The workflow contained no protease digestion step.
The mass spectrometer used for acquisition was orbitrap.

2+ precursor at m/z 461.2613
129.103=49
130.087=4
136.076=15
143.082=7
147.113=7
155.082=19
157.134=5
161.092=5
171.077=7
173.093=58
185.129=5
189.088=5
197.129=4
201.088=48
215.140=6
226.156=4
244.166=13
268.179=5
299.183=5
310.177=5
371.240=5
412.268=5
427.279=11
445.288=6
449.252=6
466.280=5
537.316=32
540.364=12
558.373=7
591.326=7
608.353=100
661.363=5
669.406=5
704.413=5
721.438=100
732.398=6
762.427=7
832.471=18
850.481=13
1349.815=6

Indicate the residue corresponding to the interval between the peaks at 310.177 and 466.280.
The residue matching the gap of 156.103 is arginine (R), residue mass 156.101.

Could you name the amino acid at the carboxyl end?
Tyrosine (Y).

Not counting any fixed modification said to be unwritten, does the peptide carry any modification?
Negative.

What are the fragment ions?
310.177 (y2); 466.280 (y3); 537.316 (y4); 608.353 (y5); 721.438 (y6); 850.481 (y7); 201.088 (b2); 449.252 (y3-NH3); 591.326 (y5-NH3); 704.413 (y6-NH3); 832.471 (y7-H2O); 173.093 (a2); 143.082 (internal AA); 157.134 (internal LA-CO); 185.129 (internal LA); 299.183 (internal AAR); 412.268 (internal LAAR); 427.279 (internal AARK); 136.076 (immonium Y)

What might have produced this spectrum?
AELAARKY, 99%

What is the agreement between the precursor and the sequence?
Theoretical m/z 461.2613; mass error +0.1 ppm.